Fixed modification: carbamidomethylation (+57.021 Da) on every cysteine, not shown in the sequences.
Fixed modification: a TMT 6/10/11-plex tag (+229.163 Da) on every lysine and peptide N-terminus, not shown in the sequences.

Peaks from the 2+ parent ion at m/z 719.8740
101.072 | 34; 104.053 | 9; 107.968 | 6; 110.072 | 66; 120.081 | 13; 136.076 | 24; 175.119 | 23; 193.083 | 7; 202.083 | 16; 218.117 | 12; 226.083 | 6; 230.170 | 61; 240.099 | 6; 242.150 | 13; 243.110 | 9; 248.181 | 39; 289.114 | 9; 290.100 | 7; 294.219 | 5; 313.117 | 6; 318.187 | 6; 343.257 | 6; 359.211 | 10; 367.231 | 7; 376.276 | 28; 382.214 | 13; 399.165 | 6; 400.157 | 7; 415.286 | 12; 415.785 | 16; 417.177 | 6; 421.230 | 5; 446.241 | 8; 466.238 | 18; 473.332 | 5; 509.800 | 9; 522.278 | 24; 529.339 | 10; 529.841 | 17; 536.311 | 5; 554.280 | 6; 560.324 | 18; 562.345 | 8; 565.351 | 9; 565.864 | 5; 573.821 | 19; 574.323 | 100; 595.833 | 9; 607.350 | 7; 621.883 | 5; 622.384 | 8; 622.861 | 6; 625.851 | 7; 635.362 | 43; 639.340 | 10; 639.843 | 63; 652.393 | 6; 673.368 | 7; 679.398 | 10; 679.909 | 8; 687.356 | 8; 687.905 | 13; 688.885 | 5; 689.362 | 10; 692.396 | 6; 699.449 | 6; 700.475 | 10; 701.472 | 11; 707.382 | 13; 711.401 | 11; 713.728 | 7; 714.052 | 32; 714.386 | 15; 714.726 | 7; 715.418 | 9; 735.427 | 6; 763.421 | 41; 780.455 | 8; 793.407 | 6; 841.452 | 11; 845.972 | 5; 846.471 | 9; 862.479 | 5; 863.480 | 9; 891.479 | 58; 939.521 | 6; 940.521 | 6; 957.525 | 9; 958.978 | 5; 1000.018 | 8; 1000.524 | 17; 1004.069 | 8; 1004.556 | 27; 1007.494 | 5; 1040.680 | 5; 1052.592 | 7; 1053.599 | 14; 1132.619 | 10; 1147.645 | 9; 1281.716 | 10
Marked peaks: 101.072 -> immonium Q, 136.076 -> immonium Y, 193.083 -> y2, 230.170 -> whole tag, 289.114 -> y3-H2O, 290.100 -> y3-NH3, 359.211 -> b1, 417.177 -> y4-H2O, 522.278 -> b2, 635.362 -> b3, 735.427 -> a4, 763.421 -> b4, 863.480 -> a5, 891.479 -> b5, 1004.556 -> b6, 1132.619 -> b7
Suggested sequence: EYLQQLQNSS
Probability: 0.99
Modifications: only the fixed ones | Formula: C59[13C]4H100N15[15N]O22 | Mass error: +2.2 ppm | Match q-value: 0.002 | Source protein: Cysteine--tRNA ligase, cytoplasmic (Cars1, A6HYC6) | Position in protein: 820-829 | Taxon: Rattus norvegicus | Measured neutral mass: 1437.733 Da | Residues the ladder does not order: none

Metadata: The sample material stems from Rattus norvegicus. Experimental condition: material: adenohypophysis; multiplexed conditions: negative control and GnRH (gonadorelin) treated. Enzymatic digestion was performed using trypsin. Which instrument and fragmentation? Q Exactive HF and HCD.